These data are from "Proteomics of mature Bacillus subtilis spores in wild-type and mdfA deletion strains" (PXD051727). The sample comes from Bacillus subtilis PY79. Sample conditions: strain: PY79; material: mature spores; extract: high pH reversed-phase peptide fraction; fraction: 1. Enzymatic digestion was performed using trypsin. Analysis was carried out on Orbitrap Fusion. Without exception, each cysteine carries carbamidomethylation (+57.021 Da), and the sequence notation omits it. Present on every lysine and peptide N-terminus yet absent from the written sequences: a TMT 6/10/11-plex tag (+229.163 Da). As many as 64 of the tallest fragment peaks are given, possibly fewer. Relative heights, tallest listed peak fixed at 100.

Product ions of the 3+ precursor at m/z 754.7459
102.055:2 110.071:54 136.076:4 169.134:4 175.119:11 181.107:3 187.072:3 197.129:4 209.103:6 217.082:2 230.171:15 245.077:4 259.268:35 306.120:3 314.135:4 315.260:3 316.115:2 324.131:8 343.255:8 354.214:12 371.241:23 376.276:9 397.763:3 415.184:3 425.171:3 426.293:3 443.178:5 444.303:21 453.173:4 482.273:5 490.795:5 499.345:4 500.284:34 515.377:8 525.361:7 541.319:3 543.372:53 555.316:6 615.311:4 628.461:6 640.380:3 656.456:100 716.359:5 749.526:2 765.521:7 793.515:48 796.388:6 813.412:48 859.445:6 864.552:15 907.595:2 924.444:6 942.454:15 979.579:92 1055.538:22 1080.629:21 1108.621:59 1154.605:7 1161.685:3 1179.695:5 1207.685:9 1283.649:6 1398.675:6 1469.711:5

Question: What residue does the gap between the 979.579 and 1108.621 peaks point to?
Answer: The gap equals 129.042 and corresponds to glutamate (E), which has a residue mass of 129.043.

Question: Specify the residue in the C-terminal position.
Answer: Residue: arginine (R).

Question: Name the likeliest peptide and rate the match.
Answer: ITVLHADEVIEPTDEPVR
ID confidence: 0.99
Lower-ranked matches: nothing close

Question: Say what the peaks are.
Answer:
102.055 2 imm E
110.071 54 imm H
136.076 4 ?
169.134 4 PV-CO internal
175.119 11 y1
181.107 3 HA-CO internal
187.072 3 AD internal
197.129 4 PV internal
209.103 6 HA internal
217.082 2 TD internal
230.171 15 whole tag
245.077 4 DE internal
259.268 35 ?
306.120 3 ?
314.135 4 PTD internal
315.260 3 a1
316.115 2 ADE internal
324.131 8 HAD internal
343.255 8 b1
354.214 12 y3-NH3
371.241 23 y3
376.276 9 ?
397.763 3 ?
415.184 3 ADEV internal
425.171 3 ?
426.293 3 b2-H2O
443.178 5 EPTD internal
444.303 21 b2
453.173 4 HADE internal
482.273 5 y4-H2O
490.795 5 ?
499.345 4 ?
500.284 34 y4
515.377 8 a3
525.361 7 b3-H2O
541.319 3 ?
543.372 53 b3
555.316 6 ?
615.311 4 y5
628.461 6 a4
640.380 3 ?
656.456 100 b4
716.359 5 y6
749.526 2 ?
765.521 7 a5
793.515 48 b5
796.388 6 y7-NH3
813.412 48 y7
859.445 6 ?
864.552 15 b6
907.595 2 ?
924.444 6 y8-H2O
942.454 15 y8
979.579 92 b7
1055.538 22 y9
1080.629 21 a8
1108.621 59 b8
1154.605 7 y10
1161.685 3 ?
1179.695 5 a9
1207.685 9 b9
1283.649 6 y11
1398.675 6 y12
1469.711 5 y13